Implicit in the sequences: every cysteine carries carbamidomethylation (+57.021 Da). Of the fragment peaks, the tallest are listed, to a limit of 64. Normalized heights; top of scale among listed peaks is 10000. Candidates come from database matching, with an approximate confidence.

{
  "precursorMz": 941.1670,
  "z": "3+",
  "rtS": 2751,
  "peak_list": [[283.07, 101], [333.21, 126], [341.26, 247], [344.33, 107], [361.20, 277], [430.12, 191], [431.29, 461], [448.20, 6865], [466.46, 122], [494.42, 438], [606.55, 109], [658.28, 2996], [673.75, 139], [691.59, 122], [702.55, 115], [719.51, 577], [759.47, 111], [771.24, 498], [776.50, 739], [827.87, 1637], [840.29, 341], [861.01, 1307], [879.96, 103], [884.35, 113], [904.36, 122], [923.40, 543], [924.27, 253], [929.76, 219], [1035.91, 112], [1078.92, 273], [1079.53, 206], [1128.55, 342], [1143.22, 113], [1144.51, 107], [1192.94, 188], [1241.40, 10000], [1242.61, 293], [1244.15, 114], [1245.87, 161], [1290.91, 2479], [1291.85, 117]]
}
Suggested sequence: LQVPQVSYVEEVQEATEEYVVVKR, 0.90
PTMs: none
Chemical formula: C126H201N31O42
Error: +8.7 ppm
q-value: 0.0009
Species: Anaerotignum neopropionicum
Stretches of unproven order: L1-Q2, P4-Q5, S7-E10, E11-R24
Explained peaks:
- 1241.40: y21++
- 1290.91: y22++
- 827.87: y21+++
- 861.01: y22+++
- 1128.55: y19++
- 840.29: y14++
- 1078.92: y18++
- 341.26: b3+

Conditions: The study's record names Acetobacterium wieringae and Anaerotignum neopropionicum DSM 3847. Sample details: strain: Acetobacterium wieringae strain JM + Anaerotignum neopropionicum DSM 3847; material: cell pellet; treatment: carbon monoxide with 20 mM acetate; medium: basal medium with 1 mM formate, 0.1 g/L yeast extract, 20 mM acetate, CO/N2/CO2 (50:30:20) headspace; time: day 4; extract: SDS lysate, in-gel trypsin digest; fraction: gel slice 1. Cleaved with trypsin. Precursors were fragmented using CID; instrument: LTQ Orbitrap. The fragment scans are low resolution (about ±0.5 m/z).